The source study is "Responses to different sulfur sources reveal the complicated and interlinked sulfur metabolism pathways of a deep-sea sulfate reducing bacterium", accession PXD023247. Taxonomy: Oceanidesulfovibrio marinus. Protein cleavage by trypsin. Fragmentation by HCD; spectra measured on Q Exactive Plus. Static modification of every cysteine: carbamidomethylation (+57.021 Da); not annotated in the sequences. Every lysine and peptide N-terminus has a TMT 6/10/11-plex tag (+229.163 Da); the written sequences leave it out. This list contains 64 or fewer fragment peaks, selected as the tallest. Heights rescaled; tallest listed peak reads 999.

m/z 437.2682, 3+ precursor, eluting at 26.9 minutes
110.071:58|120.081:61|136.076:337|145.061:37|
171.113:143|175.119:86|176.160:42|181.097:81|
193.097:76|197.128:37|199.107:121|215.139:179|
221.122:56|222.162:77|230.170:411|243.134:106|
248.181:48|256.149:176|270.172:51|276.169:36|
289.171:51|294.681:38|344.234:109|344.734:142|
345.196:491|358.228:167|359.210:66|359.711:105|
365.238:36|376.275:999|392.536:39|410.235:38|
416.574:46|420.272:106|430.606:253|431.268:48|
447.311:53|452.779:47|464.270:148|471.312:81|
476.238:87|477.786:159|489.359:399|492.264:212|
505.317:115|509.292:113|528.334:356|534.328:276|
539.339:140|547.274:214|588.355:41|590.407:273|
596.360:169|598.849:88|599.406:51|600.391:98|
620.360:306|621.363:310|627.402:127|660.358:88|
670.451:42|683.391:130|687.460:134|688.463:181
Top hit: QIGVSGYK
Match confidence: near certain
Also possible: none close
Modified residues: only the fixed ones
Chemical formula: C54[13C]8H102N12[15N]2O16
Monoisotopic mass: 1308.7807 Da
Mass error: +1.6 ppm
Explained intensity: 32%
Backbone bonds with an ion: 7 of 7
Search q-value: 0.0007
Source protein: Outer membrane protein assembly factor BamD (DQK91_06850, A0A6P1ZJD9)
Position in protein: 115-122
Observed mass: 1308.783 Da
Labelled peaks: 136.076: Imm-Y | 230.170: whole tag | 270.172: y2^2 | 358.228: b1 | 376.275: y1 | 471.312: b2 | 528.334: b3 | 539.339: y2 | 596.360: y3 | 599.406: a4 | 627.402: b4 | 683.391: y4